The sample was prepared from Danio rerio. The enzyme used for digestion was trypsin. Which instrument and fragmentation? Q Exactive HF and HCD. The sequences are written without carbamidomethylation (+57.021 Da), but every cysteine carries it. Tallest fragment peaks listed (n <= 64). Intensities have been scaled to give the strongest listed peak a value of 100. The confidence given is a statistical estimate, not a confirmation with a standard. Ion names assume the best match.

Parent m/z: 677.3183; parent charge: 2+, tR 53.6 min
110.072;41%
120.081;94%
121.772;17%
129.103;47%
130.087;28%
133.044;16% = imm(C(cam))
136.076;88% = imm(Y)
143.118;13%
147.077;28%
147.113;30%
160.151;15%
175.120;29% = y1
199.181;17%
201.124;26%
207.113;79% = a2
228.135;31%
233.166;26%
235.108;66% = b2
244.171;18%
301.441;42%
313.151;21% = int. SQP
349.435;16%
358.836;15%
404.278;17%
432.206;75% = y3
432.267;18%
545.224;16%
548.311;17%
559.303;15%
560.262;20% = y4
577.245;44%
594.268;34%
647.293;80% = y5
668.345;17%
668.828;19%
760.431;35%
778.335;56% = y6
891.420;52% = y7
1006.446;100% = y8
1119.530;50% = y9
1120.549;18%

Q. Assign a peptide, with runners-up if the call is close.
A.
- AYLDLMSQPCR (99%)